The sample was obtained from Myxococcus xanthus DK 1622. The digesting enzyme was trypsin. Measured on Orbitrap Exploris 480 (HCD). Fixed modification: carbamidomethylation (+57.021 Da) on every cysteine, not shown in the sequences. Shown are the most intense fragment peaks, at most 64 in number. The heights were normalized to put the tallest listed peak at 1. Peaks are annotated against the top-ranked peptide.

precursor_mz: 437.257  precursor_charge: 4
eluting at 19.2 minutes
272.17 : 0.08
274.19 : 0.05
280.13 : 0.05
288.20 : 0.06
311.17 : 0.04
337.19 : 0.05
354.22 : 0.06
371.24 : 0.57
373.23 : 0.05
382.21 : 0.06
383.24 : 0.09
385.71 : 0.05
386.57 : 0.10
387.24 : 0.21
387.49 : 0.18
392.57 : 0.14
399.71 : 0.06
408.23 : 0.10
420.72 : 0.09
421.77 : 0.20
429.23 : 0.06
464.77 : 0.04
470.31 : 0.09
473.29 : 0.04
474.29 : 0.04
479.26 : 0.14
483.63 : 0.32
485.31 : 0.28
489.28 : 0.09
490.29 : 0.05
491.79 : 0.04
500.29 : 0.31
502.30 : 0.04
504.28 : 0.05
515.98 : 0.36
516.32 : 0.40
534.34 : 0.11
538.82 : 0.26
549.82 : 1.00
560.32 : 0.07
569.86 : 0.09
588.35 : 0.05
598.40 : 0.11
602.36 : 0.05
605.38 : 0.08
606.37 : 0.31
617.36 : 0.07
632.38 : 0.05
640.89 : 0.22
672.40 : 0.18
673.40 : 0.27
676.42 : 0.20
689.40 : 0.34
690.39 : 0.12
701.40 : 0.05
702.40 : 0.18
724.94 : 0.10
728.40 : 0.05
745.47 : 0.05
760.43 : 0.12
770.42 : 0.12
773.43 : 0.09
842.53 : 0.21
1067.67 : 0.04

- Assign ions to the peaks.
  274.19,y2
280.13,b3-H2O
311.17,internal PAAA
337.19,internal APPA
354.22,y3-NH3
371.24,y3
382.21,internal PAAAA
387.24,y15⁴⁺
387.49,y15⁴⁺ M+1
408.23,internal PPAAA
421.77,y7²⁺
470.31,y4
479.26,internal PPAAAA
483.63,y14³⁺
515.98,y15³⁺
516.32,y15³⁺ M+1
534.34,y9²⁺
569.86,y10²⁺
598.40,y5
605.38,y11²⁺
632.38,y12-NH3²⁺
640.89,y12²⁺
676.42,y13²⁺
724.94,y14²⁺
728.40,b15-NH3²⁺
745.47,y6
842.53,y7
1067.67,y9

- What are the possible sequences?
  {"EAPPAAAAPKPFKVPVR": 0.99}